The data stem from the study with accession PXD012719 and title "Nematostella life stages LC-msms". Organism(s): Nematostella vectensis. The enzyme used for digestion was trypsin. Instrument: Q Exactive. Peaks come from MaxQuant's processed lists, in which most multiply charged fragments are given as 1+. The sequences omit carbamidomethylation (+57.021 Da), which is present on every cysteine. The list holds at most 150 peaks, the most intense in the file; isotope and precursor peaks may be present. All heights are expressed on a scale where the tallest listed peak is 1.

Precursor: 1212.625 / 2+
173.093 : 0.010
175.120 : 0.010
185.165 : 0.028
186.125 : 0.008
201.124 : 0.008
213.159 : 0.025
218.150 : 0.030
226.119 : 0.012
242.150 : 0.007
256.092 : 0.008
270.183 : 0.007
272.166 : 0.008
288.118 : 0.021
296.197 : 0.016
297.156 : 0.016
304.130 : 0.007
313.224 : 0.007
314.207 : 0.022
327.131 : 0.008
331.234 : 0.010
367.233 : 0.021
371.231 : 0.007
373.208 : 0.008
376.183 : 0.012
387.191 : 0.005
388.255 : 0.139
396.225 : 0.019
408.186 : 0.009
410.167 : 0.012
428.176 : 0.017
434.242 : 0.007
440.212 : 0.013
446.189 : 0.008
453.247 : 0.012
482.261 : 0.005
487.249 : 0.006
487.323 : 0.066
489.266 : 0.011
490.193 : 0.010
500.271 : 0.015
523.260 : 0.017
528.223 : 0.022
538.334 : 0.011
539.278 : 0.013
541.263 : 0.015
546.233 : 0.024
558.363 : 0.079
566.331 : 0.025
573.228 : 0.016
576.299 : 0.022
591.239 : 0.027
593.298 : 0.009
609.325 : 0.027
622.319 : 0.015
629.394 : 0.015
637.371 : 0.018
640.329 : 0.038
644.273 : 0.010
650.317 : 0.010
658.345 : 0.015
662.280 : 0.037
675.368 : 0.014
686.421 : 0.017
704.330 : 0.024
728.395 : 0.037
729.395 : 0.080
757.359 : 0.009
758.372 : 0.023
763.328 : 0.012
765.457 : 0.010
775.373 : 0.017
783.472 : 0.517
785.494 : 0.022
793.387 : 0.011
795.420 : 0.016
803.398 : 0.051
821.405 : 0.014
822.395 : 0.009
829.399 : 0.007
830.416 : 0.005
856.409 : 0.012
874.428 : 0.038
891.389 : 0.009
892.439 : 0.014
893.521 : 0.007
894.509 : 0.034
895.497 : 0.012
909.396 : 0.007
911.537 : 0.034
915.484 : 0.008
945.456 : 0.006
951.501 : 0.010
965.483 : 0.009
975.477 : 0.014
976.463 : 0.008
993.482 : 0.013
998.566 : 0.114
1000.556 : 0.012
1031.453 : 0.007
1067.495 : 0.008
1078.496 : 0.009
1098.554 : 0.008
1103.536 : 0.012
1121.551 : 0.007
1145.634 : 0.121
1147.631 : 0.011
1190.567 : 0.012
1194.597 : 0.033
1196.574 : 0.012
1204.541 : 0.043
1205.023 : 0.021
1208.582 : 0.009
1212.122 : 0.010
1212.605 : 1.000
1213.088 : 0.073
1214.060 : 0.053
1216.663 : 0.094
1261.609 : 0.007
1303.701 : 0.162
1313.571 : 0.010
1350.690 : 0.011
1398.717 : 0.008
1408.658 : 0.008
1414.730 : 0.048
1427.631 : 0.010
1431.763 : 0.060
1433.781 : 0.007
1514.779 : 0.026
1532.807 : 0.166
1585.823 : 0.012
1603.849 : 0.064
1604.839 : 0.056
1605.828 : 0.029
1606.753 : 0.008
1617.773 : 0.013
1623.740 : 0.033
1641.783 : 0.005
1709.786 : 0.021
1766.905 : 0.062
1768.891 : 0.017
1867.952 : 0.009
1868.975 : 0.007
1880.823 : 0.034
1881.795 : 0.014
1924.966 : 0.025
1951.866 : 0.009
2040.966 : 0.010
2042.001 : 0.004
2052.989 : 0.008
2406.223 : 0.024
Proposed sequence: LVTADGTYATQSAFSQPGAAVGLAK
Match confidence: 99%
Mods: none; Protein match: Coatomer subunit beta (NEMVEDRAFT_v1g124098, A7SMS0); Position in protein: 518-542; Protein's organism: Nematostella vectensis; Measured neutral mass: 2423.235 Da
Assignments:
mz,ion
173.093,int. TA
185.165,a2
201.124,y2-NH3
213.159,b2
218.150,y2
226.119,int. QP
242.150,int. AAV
270.183,int. VGL
288.118,int. TAD
296.197,b3-H2O
297.156,int. PGAA
313.224,y3-H2O
314.207,b3
331.234,y3
367.233,b4-H2O
371.231,y4-NH3
387.191,int. VTAD
388.255,y4
396.225,int. PGAAV
453.247,int. PGAAVG
482.261,b5-H2O
487.323,y5
500.271,b5
539.278,b6-H2O
558.363,y6
629.394,y7
640.329,b7-H2O
658.345,b7
686.421,y8
783.472,y9
803.398,b8-H2O
821.405,b8
874.428,b9-H2O
892.439,b9
894.509,y10-NH3
911.537,y10
975.477,b10-H2O
993.482,b10
998.566,y11
1103.536,b11-H2O
1121.551,b11
1145.634,y12
1190.567,b12-H2O
1208.582,b12
1216.663,y13
1261.609,b13-H2O
1303.701,y14
1408.658,b14-H2O
1414.730,y15-NH3
1431.763,y15
1514.779,y16-H2O
1532.807,y16
1585.823,y17-H2O
1603.849,y17
1604.839,y17 M+1
1641.783,b16
1766.905,y18
1867.952,y19
1924.966,y20